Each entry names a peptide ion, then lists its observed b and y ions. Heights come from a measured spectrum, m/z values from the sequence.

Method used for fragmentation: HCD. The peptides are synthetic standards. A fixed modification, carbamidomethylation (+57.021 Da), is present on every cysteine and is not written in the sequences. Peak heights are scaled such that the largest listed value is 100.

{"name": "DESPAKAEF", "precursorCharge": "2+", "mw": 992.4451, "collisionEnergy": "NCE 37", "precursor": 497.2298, "x": [166.086, 245.077, 295.129, 331.679, 332.109, 375.195, 494.261, 565.298, 662.351, 699.331, 749.383, 828.373], "y": [48, 100, 2, 43, 8, 2, 29, 23, 37, 6, 14, 4], "ann": ["y1", "b2", "y2", "y6 2+", "b3", "y7 2+", "y4", "y5", "y6", "b7", "y7", "b8"]}

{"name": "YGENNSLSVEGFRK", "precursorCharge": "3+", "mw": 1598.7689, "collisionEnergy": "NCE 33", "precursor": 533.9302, "x": [147.113, 221.092, 254.156, 303.214, 411.727, 507.304, 568.807, 578.221, 625.828, 636.346, 665.253, 690.349, 718.860, 735.415, 822.447, 935.531, 1022.563, 1136.606], "y": [28, 25, 6, 5, 7, 56, 6, 5, 17, 79, 5, 15, 65, 34, 100, 22, 8, 5], "ann": ["y1", "b2", "y4 2+", "y2", "y7 2+", "y4", "y10 2+", "b5", "y11 2+", "y5", "b6", "y12 2+", "y13 2+", "y6", "y7", "y8", "y9", "y10"]}

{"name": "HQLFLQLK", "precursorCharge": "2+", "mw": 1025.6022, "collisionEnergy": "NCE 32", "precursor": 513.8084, "x": [147.113, 260.197, 263.642, 266.125, 320.184, 324.708, 379.209, 384.214, 388.255, 501.340, 526.277, 639.361, 648.408, 761.492, 767.420, 880.504, 889.551], "y": [88, 76, 6, 100, 14, 2, 33, 5, 23, 23, 80, 71, 23, 59, 74, 13, 31], "ann": ["y1", "y2", "b4 2+", "b2", "b5 2+", "y5 2+", "b3", "b6 2+", "y3", "y4", "b4", "b5", "y5", "y6", "b6", "b7", "y7"]}

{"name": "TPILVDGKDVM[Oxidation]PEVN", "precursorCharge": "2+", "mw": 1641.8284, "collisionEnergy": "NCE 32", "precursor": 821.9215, "x": [133.061, 199.108, 232.129, 312.192, 361.172, 425.276, 458.225, 519.795, 524.344, 593.313, 605.260, 639.371, 641.839, 696.393, 706.361, 755.895, 939.515, 947.450, 1004.472, 1038.583, 1119.499, 1185.618, 1218.567, 1331.651, 1411.714], "y": [6, 63, 12, 100, 3, 72, 49, 1, 25, 10, 10, 16, 4, 3, 20, 4, 10, 2, 7, 17, 18, 29, 15, 9, 2], "ann": ["y1", "b2", "y2", "b3", "y3", "b4", "y4", "b10 2+", "b5", "b11 2+", "y5", "b6", "b12 2+", "b7", "b13 2+", "b14 2+", "b9", "y8", "y9", "b10", "y10", "b11", "y11", "y12", "b13"]}

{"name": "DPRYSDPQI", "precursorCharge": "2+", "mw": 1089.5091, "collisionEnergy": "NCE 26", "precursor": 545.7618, "x": [132.102, 260.160, 357.213, 367.659, 416.185, 480.215, 488.248, 619.283, 734.310, 831.363, 959.422], "y": [19, 3, 30, 6, 22, 30, 6, 99, 100, 17, 32], "ann": ["y1", "y2", "y3", "b6 2+", "b7 2+", "b8 2+", "y8 2+", "b5", "b6", "b7", "b8"]}

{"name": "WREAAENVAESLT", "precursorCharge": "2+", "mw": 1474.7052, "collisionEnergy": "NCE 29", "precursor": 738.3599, "x": [120.066, 233.150, 320.182, 343.188, 429.199, 449.224, 472.230, 478.733, 514.251, 520.261, 543.267, 578.773, 614.305, 622.289, 733.373, 743.347, 857.390, 956.458, 1027.496, 1156.538, 1243.570], "y": [12, 39, 11, 5, 37, 8, 4, 83, 60, 10, 14, 30, 21, 25, 5, 33, 78, 100, 81, 81, 64], "ann": ["y1", "y2", "y3", "b2", "b7 2+", "y4", "b3", "b8 2+", "b9 2+", "y5", "b4", "b10 2+", "b5", "b11 2+", "y7", "b6", "b7", "b8", "b9", "b10", "b11"]}

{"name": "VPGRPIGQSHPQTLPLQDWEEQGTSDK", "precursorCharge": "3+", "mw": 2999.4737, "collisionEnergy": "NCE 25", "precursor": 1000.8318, "x": [147.113, 262.140, 349.172, 410.251, 450.219, 507.241, 515.283, 627.839, 635.299, 678.363, 734.905, 764.342, 766.847, 839.973, 892.500, 904.002, 961.516, 986.468, 1029.559, 1079.464, 1119.077, 1183.598, 1194.491, 1402.684, 1468.802, 1532.686, 1645.770, 1746.818], "y": [8, 4, 8, 6, 4, 13, 16, 24, 11, 23, 100, 10, 21, 13, 5, 11, 19, 66, 72, 19, 5, 7, 11, 7, 8, 49, 6, 4], "ann": ["y1", "y2", "y3", "b4", "y4", "y5", "b10 2+", "b12 2+", "y6", "b13 2+", "b14 2+", "y7", "y13 2+", "b16 2+", "b9", "b17 2+", "b18 2+", "y17 2+", "b10", "y9", "b20 2+", "b21 2+", "y10", "y25 2+", "b14", "y13", "y14", "y15"]}

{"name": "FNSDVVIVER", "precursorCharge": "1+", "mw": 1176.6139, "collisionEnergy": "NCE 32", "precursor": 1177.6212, "x": [175.119, 262.119, 304.162, 349.151, 403.230, 464.178, 516.314, 563.246, 615.382, 662.314, 714.451, 775.398, 829.478, 874.467, 916.510], "y": [62, 7, 5, 3, 9, 18, 5, 27, 7, 24, 100, 11, 7, 5, 4], "ann": ["y1", "b2", "y2", "b3", "y3", "b4", "y4", "b5", "y5", "b6", "y6", "b7", "y7", "b8", "y8"]}

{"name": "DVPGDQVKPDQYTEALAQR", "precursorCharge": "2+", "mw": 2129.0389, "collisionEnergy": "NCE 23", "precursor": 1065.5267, "x": [175.119, 303.178, 374.215, 487.299, 558.336, 612.262, 710.365, 711.331, 823.928, 839.426, 881.442, 951.489, 958.479, 1008.013, 1051.505, 1079.548, 1291.628, 1419.723], "y": [2, 1, 2, 1, 3, 3, 2, 7, 16, 3, 1, 2, 100, 44, 6, 7, 18, 3], "ann": ["y1", "y2", "y3", "y4", "y5", "b6", "y12 2+", "b7", "y14 2+", "b8", "y15 2+", "y8", "y17 2+", "y18 2+", "b10", "y9", "y11", "y12"]}